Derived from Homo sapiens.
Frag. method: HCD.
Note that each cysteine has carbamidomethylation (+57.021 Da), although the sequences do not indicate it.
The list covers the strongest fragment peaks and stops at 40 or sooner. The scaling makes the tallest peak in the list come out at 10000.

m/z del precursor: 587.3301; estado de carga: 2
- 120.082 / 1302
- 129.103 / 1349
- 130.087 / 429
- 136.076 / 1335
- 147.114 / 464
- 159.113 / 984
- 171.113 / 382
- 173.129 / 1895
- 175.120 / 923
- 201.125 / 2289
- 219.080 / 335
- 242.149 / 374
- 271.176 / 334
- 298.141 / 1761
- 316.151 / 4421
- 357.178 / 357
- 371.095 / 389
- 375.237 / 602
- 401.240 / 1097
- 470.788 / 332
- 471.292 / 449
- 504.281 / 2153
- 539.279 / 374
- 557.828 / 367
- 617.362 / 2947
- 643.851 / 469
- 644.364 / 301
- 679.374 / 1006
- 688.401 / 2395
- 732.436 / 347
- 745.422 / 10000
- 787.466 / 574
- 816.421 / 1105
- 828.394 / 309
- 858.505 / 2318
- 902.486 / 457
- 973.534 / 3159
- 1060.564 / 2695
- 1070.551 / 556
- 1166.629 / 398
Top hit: LSDLGAIESLR (very high, 99%)
Formula: C50H88N14O18; Calculated mass: 1172.6401 Da; Error: +4.7 ppm; Intensity explained: 73%; Backbone bonds with an ion: 9 of 10; Source protein: Syndetin (VPS50, Q96JG6); Species: Homo sapiens; Neutral mass: 1172.646 Da
Ion assignments:
- 120.082 / 1302 [?]
- 129.103 / 1349 [?]
- 130.087 / 429 [?]
- 136.076 / 1335 [?]
- 147.114 / 464 [?]
- 159.113 / 984 [?]
- 171.113 / 382 [internal LG]
- 173.129 / 1895 [a2]
- 175.120 / 923 [y1]
- 201.125 / 2289 [b2]
- 219.080 / 335 [?]
- 242.149 / 374 [internal LGA]
- 271.176 / 334 [y2-NH3]
- 298.141 / 1761 [b3-H2O]
- 316.151 / 4421 [b3]
- 357.178 / 357 [internal DLGA]
- 371.095 / 389 [?]
- 375.237 / 602 [y3]
- 401.240 / 1097 [?]
- 470.788 / 332 [?]
- 471.292 / 449 [?]
- 504.281 / 2153 [y4]
- 539.279 / 374 [b6-H2O]
- 557.828 / 367 [?]
- 617.362 / 2947 [y5]
- 643.851 / 469 [?]
- 644.364 / 301 [?]
- 679.374 / 1006 [?]
- 688.401 / 2395 [y6]
- 732.436 / 347 [?]
- 745.422 / 10000 [y7]
- 787.466 / 574 [?]
- 816.421 / 1105 [?]
- 828.394 / 309 [?]
- 858.505 / 2318 [y8]
- 902.486 / 457 [?]
- 973.534 / 3159 [y9]
- 1060.564 / 2695 [y10]
- 1070.551 / 556 [?]
- 1166.629 / 398 [?]